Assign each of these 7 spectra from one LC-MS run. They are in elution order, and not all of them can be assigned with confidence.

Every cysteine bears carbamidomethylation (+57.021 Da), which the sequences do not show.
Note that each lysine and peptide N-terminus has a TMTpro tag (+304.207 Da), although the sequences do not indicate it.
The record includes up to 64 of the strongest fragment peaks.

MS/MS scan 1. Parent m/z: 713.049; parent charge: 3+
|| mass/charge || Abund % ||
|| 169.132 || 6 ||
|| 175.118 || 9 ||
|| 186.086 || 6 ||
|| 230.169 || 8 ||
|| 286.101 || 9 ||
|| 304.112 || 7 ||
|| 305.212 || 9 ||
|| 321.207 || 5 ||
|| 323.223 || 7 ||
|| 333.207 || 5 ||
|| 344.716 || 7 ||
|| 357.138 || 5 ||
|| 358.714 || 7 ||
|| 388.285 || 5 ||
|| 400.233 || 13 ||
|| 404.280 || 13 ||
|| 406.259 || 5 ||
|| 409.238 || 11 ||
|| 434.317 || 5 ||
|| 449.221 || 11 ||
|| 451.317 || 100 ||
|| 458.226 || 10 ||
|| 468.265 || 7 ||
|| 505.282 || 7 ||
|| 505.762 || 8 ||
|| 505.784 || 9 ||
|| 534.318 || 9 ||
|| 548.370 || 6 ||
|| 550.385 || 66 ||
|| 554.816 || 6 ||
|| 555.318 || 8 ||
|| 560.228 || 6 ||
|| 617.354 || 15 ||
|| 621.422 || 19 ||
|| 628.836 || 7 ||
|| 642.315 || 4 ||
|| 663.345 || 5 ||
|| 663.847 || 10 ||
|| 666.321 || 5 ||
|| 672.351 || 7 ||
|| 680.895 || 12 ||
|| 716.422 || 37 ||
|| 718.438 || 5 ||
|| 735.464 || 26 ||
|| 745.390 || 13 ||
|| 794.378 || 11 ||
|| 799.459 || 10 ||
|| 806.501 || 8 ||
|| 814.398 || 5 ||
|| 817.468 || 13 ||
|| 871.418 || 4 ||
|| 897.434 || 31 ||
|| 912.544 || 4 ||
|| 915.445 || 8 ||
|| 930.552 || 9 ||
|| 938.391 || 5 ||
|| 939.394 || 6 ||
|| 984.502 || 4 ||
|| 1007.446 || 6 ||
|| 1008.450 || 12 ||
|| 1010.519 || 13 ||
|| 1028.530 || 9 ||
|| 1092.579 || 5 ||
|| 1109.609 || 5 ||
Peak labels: 451.317 [y1], 550.385 [y2], 621.422 [y3], 735.464 [y4], 806.501 [y5], 1109.609 [y8], 406.259 [b1], 534.318 [b2], 814.398 [b4], 915.445 [b5], 1028.530 [b6], 718.438 [y4-NH3], 1092.579 [y8-NH3], 617.354 [b3-H3PO4], 716.422 [b4-H3PO4], 817.468 [b5-H3PO4], 897.434 [b5-H2O], 930.552 [b6-H3PO4], 1010.519 [b6-H2O], 186.086 [internal AN], 286.101 [internal SDT-H2O], 304.112 [internal SDT], 305.212 [tag ion]
Match: TQT(ph)VTISDTANAVK
Estimated probability: 0.99
Matched intensity: 57% | Cleavages seen: 10 of 13 | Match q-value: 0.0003

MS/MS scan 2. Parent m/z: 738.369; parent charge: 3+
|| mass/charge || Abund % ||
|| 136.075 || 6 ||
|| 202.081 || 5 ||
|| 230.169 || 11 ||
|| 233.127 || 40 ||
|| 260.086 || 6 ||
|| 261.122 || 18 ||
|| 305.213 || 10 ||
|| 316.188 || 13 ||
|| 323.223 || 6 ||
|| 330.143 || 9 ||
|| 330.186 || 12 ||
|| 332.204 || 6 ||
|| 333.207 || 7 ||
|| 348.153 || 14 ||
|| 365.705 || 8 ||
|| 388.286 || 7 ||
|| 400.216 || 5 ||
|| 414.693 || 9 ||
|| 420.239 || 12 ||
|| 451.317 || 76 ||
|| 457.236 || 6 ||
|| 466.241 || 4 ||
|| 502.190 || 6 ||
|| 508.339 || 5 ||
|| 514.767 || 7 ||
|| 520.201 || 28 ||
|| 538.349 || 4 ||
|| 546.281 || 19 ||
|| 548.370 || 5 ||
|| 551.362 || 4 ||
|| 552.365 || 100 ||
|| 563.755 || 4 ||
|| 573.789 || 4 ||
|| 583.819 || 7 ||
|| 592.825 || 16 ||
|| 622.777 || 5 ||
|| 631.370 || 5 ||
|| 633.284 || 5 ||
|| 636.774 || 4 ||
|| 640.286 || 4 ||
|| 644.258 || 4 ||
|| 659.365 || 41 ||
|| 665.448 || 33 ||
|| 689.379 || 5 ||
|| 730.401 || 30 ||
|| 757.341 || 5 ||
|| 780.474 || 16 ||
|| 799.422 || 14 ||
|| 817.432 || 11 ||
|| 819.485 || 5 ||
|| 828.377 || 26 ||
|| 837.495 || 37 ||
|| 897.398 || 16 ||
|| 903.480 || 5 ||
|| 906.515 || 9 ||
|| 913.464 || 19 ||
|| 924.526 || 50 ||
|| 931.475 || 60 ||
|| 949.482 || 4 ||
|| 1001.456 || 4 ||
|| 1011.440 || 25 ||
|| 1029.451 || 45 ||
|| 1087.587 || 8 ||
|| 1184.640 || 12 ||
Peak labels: 451.317 [y1], 552.365 [y2], 665.448 [y3], 780.474 [y4], 837.495 [y5], 924.526 [y6], 1087.587 [y7], 1184.640 [y8], 592.825 [y8++], 420.239 [b1], 644.258 [b3], 757.341 [b4], 828.377 [b5], 1029.451 [b7], 819.485 [y5-H2O], 906.515 [y6-H2O], 583.819 [y8-H2O++], 546.281 [b3-H3PO4], 659.365 [b4-H3PO4], 730.401 [b5-H3PO4], 817.432 [b6-H3PO4], 897.398 [b6-H2O], 931.475 [b7-H3PO4], 1011.440 [b7-H2O], 1001.456 [a7], 202.081 [internal SN], 233.127 [internal PY-CO], 260.086 [internal SGD], 261.122 [internal PY], 330.143 [internal PYS-H2O], 348.153 [internal PYS], 520.201 [internal PYSGD], 633.284 [internal PYSGDL], 136.075 [Y immonium], 305.213 [tag ion]
Match: DGS(ph)LASNPYSGDLTK
Estimated probability: 0.98
Matched intensity: 81% | Cleavages seen: 12 of 14 | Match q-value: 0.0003

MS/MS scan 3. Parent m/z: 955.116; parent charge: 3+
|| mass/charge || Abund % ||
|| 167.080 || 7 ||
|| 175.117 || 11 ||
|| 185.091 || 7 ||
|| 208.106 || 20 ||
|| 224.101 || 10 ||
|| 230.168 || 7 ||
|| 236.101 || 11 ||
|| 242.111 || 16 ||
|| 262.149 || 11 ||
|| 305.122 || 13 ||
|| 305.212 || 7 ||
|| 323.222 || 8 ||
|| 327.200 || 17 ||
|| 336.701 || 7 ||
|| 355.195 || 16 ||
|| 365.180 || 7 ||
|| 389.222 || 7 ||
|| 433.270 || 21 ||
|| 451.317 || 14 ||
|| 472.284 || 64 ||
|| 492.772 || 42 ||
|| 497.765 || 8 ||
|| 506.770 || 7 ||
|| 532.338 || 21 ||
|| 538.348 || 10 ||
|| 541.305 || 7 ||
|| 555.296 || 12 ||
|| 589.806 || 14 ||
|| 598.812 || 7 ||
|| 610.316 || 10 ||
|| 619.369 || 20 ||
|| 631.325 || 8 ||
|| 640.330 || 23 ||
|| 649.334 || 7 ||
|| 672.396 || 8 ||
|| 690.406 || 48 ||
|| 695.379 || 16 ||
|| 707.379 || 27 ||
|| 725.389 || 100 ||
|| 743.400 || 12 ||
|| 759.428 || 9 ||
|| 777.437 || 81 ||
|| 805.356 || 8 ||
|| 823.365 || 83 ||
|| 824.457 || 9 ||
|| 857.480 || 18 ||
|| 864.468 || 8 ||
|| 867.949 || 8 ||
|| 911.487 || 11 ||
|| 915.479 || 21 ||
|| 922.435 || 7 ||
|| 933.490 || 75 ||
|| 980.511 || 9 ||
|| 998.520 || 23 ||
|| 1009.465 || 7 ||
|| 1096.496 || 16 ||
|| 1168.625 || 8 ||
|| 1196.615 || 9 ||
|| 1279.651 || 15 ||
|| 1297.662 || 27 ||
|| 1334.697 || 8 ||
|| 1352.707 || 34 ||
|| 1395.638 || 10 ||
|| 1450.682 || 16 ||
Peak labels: 175.117 [y1], 262.149 [y2], 472.284 [y4], 823.365 [y7], 922.435 [y8], 1009.465 [y9], 1096.496 [y10], 1450.682 [y14], 433.270 [b1], 532.338 [b2], 619.369 [b3], 690.406 [b4], 777.437 [b5], 864.468 [b6], 541.305 [y5-H3PO4], 725.389 [y7-H3PO4], 805.356 [y7-H2O], 824.457 [y8-H3PO4], 911.487 [y9-H3PO4], 998.520 [y10-H3PO4], 1168.625 [y12-H3PO4], 1352.707 [y14-H3PO4], 867.949 [y18-H3PO4++], 672.396 [b4-H2O], 759.428 [b5-H2O], 933.490 [b7-H3PO4], 1395.638 [b11-H2O], 167.080 [internal PS-H2O], 185.091 [internal PS], 224.101 [internal PSG-H2O], 242.111 [internal PSG], 355.195 [internal PSGL], 305.212 [tag ion]
Match: QVSASSS(ph)PPSTPSGLSSVPSS(ph)PLSR
Estimated probability: 0.95
Matched intensity: 65% | Cleavages seen: 14 of 24 | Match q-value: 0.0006

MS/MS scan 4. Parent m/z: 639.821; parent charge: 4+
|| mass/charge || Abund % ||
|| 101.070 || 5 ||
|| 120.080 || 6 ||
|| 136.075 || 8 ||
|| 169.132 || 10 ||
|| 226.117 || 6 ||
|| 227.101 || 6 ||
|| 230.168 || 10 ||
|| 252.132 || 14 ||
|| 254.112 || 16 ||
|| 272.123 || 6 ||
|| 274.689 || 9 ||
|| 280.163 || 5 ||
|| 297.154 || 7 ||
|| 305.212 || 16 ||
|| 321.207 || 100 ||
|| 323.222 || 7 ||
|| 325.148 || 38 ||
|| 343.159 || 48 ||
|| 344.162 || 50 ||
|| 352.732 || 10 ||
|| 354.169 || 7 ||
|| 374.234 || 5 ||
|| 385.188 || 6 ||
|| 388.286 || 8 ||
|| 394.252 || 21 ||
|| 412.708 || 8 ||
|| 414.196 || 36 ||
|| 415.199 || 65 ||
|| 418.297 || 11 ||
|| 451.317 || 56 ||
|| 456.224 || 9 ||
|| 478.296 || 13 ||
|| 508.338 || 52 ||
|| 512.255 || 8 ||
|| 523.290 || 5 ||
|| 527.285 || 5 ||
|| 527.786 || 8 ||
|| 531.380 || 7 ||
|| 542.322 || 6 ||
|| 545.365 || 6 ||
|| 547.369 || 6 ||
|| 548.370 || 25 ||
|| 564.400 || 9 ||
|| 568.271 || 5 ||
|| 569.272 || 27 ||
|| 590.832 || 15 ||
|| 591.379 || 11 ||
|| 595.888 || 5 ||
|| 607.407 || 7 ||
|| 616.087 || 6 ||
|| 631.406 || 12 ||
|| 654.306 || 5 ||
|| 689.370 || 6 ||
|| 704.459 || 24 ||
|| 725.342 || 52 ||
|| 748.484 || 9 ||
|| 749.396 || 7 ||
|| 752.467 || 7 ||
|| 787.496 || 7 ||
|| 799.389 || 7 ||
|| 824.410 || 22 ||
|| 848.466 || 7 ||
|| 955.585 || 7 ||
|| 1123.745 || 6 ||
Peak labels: 451.317 [y1], 508.338 [y2], 607.407 [y3], 704.459 [y4], 352.732 [y4++], 527.285 [y7++], 654.306 [b3], 725.342 [b4], 824.410 [b5], 787.496 [y5-H3PO4], 394.252 [y5-H3PO4++], 955.585 [y7-H3PO4], 478.296 [y7-H3PO4++], 101.070 [Q immonium], 305.212 [tag ion]
Match: M(ox)DSAVQAS(ph)LSLPAT(ph)PVGK
Estimated probability: 0.60
Also possible: M(ox)DSAVQASLS(ph)LPAT(ph)PVGK (0.35)
The fragments leave the site open.

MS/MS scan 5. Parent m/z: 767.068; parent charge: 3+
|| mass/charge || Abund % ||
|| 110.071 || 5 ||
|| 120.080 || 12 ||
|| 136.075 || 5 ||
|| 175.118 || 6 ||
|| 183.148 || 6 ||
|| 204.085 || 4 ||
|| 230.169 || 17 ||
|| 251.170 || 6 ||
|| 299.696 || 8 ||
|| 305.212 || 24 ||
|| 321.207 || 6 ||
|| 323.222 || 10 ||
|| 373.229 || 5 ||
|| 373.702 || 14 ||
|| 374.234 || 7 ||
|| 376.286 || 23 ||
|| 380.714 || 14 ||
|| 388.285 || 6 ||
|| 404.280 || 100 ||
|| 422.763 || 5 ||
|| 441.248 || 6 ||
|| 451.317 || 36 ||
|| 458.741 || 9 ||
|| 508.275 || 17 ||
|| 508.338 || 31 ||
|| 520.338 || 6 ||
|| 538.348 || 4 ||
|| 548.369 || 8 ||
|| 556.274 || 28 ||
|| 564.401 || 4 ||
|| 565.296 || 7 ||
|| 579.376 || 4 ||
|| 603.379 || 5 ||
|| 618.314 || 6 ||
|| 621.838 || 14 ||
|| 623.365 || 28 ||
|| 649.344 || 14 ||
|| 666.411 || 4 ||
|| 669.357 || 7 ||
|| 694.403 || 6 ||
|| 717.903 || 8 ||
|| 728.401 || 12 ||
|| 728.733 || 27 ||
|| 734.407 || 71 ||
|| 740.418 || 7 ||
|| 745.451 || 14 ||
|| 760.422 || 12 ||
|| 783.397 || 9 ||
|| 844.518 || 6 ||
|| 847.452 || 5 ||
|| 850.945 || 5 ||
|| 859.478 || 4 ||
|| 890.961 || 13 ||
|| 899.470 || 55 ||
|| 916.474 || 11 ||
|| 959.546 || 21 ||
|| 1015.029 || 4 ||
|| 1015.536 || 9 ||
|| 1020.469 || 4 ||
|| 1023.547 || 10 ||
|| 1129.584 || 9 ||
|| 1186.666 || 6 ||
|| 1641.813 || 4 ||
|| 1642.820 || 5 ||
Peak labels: 451.317 [y1], 508.338 [y2], 623.365 [y3], 760.422 [y4], 380.714 [y4++], 847.452 [y5], 404.280 [b1], 745.451 [b4], 844.518 [b5], 959.546 [b6], 1186.666 [b8], 916.474 [y6-H3PO4], 458.741 [y6-H3PO4++], 1015.536 [y7-H3PO4], 508.275 [y7-H3PO4++], 1129.584 [y8-H3PO4], 565.296 [y8-H3PO4++], 621.838 [y9-H3PO4++], 850.945 [y13-H3PO4++], 899.470 [y14-H3PO4++], 376.286 [a1], 734.407 [parent-H3PO4+++], 441.248 [internal PPFV], 556.274 [internal PPFVD], 669.357 [internal PPFVDL], 110.071 [H immonium], 120.080 [F immonium], 305.212 [tag ion]
Match: VPPFVDLNVS(ph)SHDGK
Estimated probability: 0.95
Matched intensity: 68% | Cleavages seen: 10 of 14 | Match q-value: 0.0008

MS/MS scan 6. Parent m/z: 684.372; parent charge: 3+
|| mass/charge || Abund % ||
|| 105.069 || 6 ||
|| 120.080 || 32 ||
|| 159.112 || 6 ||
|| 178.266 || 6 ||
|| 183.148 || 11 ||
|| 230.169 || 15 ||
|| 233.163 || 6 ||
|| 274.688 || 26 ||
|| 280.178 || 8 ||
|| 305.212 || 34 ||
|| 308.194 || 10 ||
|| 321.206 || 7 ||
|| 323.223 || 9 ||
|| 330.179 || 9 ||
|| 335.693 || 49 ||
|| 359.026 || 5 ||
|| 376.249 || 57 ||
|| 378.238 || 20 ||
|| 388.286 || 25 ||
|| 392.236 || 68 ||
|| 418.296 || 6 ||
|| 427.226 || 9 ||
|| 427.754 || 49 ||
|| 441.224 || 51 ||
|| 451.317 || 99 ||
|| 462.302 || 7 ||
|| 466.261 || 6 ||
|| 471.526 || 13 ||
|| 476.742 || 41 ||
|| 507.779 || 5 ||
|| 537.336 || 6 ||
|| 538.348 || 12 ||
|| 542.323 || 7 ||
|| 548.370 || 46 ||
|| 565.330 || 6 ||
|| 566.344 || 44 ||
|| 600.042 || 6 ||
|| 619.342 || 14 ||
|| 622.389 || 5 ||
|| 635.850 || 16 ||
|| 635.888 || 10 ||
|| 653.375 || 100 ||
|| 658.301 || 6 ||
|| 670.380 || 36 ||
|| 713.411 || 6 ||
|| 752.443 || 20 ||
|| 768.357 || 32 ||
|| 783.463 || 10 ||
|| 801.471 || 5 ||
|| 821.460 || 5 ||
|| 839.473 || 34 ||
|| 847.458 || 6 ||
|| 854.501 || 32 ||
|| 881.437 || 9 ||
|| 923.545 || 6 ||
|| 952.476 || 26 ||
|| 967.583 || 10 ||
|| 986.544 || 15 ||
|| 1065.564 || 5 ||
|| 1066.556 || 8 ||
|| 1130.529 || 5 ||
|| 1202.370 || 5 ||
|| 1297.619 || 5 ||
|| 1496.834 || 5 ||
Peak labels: 451.317 [y1], 566.344 [y2], 653.375 [y3], 752.443 [y4], 839.473 [y5], 986.544 [y6], 376.249 [b1], 768.357 [b4], 881.437 [b5], 952.476 [b6], 1065.564 [b7], 821.460 [y5-H2O], 542.323 [b3-H3PO4], 670.380 [b4-H3PO4], 783.463 [b5-H3PO4], 854.501 [b6-H3PO4], 967.583 [b7-H3PO4], 120.080 [F immonium], 305.212 [tag ion]
Match: APS(ph)QLALFSVSDK
Estimated probability: 0.98
Matched intensity: 48% | Cleavages seen: 10 of 12 | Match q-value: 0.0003

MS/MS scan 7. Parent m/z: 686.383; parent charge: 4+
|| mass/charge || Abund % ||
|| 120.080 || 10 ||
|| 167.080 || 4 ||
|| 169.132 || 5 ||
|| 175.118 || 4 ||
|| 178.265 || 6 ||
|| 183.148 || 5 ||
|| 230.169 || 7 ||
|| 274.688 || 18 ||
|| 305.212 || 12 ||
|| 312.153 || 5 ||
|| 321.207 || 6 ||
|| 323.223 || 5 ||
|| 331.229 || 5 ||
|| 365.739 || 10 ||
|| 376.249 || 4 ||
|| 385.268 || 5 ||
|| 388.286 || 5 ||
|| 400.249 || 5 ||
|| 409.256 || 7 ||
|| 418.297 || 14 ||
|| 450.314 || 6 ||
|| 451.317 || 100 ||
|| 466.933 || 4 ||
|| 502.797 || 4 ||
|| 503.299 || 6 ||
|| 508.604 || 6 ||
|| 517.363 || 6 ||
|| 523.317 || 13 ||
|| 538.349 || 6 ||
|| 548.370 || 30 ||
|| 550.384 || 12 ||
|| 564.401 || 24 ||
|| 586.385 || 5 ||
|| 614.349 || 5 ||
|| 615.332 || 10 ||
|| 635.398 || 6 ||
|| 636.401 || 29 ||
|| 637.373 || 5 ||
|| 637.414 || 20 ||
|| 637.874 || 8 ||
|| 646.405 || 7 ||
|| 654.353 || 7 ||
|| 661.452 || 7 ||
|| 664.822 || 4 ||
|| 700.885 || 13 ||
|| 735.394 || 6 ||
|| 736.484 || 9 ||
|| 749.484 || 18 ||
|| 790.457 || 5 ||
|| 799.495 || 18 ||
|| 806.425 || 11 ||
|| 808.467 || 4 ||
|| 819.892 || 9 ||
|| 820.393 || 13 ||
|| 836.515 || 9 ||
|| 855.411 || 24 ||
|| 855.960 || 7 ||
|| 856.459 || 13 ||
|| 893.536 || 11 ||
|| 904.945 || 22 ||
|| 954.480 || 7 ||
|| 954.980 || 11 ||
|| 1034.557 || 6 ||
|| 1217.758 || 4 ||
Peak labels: 451.317 [y1], 550.384 [y2], 637.414 [y3], 736.484 [y4], 856.459 [y13++], 418.297 [b1], 819.892 [b11++], 855.411 [b12++], 904.945 [b13++], 954.480 [b14++], 615.332 [b8-H3PO4++], 806.425 [b12-H3PO4++], 855.960 [b13-H3PO4++], 312.153 [internal PVD], 305.212 [tag ion], 820.393 [b11++ isotope], 954.980 [b14++ isotope]
Match: LCIRPSS(ph)EPVDAVVVVSVK
Estimated probability: 0.55
Also possible: LCIRPS(ph)SEPVDAVVVVSVK (0.40)
The fragments leave the site open.

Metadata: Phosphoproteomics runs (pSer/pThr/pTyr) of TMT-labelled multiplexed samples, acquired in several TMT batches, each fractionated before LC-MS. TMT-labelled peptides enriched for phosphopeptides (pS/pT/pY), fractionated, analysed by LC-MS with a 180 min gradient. Experimental condition: fraction: 6. Digestion protease: trypsin. Fragment ions were generated by HCD.